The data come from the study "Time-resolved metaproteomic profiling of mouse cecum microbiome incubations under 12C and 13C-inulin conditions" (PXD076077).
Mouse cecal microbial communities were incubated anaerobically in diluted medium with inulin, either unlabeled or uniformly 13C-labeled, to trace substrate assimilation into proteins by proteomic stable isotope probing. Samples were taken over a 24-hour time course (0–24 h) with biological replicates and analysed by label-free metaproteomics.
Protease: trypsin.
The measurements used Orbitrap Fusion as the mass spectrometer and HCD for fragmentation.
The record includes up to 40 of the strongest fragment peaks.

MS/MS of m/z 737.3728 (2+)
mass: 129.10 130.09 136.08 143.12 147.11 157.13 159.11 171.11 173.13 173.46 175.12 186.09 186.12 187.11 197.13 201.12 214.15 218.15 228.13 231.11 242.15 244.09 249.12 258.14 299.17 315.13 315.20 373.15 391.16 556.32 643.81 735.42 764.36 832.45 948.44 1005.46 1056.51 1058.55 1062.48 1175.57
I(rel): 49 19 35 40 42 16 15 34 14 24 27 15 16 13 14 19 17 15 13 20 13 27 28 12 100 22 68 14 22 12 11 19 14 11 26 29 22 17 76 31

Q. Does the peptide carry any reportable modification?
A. Yes, the peptide carries carbamidomethylation on C11.

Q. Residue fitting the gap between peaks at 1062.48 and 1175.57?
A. The step is 113.09; leucine or isoleucine (L/I) has residue mass 113.08 and matches it.

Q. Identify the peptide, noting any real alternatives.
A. AVQIGGPSGGC(cam)LTEK [99%]

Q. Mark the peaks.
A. 129.10: y1-H2O, 130.09: y1-NH3, 143.12: a2, 147.11: y1, 171.11: b2, 214.15: int QI-CO, 228.13: int VQ, 242.15: int QI, 258.14: y2-H2O, 299.17: b3, 764.36: y7, 948.44: y9, 1005.46: y10, 1062.48: y11, 1175.57: y12

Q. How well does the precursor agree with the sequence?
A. Error in ppm: +1.2 (calculated m/z 737.3719).

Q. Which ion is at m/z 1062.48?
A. What appears at m/z 1062.48 is y11, namely the last 11 residues (GGPSGGCLTEK), charge 1+.

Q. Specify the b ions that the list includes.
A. b2 and b3.